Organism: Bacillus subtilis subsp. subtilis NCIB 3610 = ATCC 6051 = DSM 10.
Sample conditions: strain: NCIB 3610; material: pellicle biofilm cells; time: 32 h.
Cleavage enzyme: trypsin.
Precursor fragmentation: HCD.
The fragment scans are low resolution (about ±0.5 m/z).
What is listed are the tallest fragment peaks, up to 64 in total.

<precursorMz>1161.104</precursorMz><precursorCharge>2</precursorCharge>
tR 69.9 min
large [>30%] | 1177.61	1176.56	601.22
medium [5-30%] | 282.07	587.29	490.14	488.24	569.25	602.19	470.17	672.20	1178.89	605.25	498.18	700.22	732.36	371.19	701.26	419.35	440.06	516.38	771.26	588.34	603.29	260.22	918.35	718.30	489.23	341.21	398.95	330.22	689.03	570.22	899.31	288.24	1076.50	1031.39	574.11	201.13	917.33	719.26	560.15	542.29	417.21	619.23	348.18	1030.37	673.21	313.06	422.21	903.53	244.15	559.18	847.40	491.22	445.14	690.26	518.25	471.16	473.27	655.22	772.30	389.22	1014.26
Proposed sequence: VTVASFIAQLDPTMDELTEIK (prob. 99%)
Formula: C103H169N23O35S
Bond coverage: 12 of 20
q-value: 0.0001
Protein match: Anti-sigma F factor (spoIIAB, P10728)
Position in protein: 21-41
Species: Bacillus subtilis
Fragment assignments: b2 201.13, y2 260.22, b3-H2O 282.07, b4 371.19, y3 389.22, y4 490.14, y4 iso1 491.22, b6-H2O 587.29, b6-H2O iso1 588.34, y5 603.29, b6 605.25, b7 718.30, y6 732.36, y7 847.40, b9 917.33, y10 1176.56